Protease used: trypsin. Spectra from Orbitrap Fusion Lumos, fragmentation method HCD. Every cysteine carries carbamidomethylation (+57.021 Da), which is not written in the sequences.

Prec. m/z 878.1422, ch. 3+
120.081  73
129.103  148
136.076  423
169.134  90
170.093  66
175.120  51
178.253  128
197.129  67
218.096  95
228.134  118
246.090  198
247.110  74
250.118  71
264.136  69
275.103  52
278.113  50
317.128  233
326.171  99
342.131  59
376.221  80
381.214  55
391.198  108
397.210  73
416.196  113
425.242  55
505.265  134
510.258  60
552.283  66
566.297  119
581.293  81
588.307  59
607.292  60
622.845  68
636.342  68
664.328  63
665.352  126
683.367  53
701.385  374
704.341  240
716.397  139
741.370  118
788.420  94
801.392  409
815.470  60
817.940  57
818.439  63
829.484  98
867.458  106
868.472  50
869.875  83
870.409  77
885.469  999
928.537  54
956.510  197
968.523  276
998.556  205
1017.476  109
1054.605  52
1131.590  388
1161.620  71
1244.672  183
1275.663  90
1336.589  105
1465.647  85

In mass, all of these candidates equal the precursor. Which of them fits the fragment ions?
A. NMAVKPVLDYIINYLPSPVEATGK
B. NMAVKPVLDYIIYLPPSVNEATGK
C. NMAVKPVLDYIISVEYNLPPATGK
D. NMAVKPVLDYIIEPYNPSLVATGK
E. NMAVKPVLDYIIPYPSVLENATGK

A
Matching the b and y ions to the spectrum gives 17 for A, 11 for B, 10 for C, 10 for D and 10 for E.

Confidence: 99%
Ion assignments: y(9)+ (885.469), Imm-Y (136.076), b(10)+ (1131.590), y(7)+ (701.385), b(9)+ (968.523), b(3)+ (317.128), y(10)+ (998.556), b(2)+ (246.090), b(11)+ (1244.672), y(1)-H2O+ (129.103), y(5)+ (505.265), b(10)++ (566.297), internal IN (228.134), b(4)+ (416.196), internal INY (391.198), y(9)-H2O+ (867.458), internal PVE (326.171), a(2)+ (218.096), y(8)+ (788.420), internal PV-CO (169.134), y(12)+ (1275.663), internal PSPVEA (581.293), y(4)+ (376.221), internal PVEA (397.210), y(11)+ (1161.620), internal NY-CO (250.118), b(5)-NH3++ (264.136), b(11)++ (622.845), internal PV (197.129), b(14)++ 13C (818.439), internal PSPVE (510.258), internal PVLDY (588.307), b(14)++ (817.940), internal PSPV (381.214), internal PVLD (425.242), y(7)-H2O+ (683.367), internal NY (278.113)
Probably mixed in: QYEGFDFEGFFQSR, charge 2, m/z 878.89; its peaks: y(1)+ (175.120), y(6)+ (741.370), y(7)+ (870.409), y(8)+ (1017.476), y(12)+ (1465.647)